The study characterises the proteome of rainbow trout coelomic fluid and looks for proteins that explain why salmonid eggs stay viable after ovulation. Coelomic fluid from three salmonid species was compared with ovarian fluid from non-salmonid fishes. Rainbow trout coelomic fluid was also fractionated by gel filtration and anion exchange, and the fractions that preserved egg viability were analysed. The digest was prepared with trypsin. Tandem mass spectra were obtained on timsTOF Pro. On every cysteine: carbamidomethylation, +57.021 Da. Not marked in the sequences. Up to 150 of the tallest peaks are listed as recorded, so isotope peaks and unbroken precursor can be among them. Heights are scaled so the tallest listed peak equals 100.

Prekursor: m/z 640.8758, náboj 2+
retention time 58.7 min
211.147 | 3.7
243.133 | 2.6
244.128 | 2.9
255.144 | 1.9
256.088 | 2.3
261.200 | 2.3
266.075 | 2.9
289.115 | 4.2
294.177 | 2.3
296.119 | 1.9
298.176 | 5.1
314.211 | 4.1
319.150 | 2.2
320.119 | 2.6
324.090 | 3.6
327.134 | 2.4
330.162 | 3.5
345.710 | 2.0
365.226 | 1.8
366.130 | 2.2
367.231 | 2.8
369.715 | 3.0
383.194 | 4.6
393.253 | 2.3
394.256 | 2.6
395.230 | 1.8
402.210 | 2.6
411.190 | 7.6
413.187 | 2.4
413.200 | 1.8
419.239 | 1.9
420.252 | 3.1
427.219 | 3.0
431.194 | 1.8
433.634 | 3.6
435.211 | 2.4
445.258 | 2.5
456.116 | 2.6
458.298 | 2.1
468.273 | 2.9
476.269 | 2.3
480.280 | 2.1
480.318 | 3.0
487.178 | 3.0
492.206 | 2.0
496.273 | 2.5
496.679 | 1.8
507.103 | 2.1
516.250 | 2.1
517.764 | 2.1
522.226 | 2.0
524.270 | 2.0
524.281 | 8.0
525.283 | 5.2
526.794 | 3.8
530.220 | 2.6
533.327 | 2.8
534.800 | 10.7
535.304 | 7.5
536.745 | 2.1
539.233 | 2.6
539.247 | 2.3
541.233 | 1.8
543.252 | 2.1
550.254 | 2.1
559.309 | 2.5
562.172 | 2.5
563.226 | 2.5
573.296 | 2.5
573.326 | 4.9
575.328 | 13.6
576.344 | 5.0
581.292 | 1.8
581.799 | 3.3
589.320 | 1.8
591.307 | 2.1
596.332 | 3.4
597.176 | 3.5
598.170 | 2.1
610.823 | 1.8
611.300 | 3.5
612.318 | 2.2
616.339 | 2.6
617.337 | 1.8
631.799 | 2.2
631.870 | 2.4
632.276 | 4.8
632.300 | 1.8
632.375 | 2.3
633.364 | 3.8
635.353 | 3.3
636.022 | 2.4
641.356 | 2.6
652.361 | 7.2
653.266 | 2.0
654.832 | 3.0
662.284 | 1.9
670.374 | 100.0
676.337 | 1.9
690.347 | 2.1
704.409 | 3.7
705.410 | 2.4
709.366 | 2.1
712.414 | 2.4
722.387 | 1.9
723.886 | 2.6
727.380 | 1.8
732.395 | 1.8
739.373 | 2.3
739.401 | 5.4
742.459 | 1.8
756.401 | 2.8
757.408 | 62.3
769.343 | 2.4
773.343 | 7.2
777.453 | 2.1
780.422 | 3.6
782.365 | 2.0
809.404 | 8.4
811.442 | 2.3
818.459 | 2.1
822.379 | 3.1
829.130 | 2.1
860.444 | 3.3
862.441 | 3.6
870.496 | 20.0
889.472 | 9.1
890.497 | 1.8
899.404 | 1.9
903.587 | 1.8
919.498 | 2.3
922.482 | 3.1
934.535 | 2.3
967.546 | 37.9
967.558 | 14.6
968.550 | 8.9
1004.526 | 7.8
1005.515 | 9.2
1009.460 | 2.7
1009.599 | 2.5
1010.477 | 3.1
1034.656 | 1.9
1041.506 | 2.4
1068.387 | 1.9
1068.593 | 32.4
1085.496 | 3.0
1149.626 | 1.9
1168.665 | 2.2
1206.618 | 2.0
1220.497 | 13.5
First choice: IVTPLSPPTDLK, probability 0.99
Molecular formula: C59H101N13O18 | Theoretical neutral mass: 1279.7388 Da | Precursor mass error: -1.3 ppm | Precursor neutral mass: 1279.737 Da | Residues the ladder does not order: I1-V2, T9-K12
Assigned peaks:
298.176 → int(VTP)
314.211 → b3
383.194 → int(SPPT)
393.253 → b4-H2O
395.230 → int(PLSP)
411.190 → int(PPTD)
427.219 → int(PTDL)
476.269 → y4
524.270 → int(PPTDL)
534.800 → y10^2
535.304 → y10^2 isotope
573.326 → y5
575.328 → y11-H2O^2
631.870 → parent-H2O^2
632.375 → parent-H2O^2 isotope
652.361 → y6-H2O
670.374 → y6
739.401 → y7-H2O
757.408 → y7
870.496 → y8
967.546 → y9
968.550 → y9 isotope
1068.593 → y10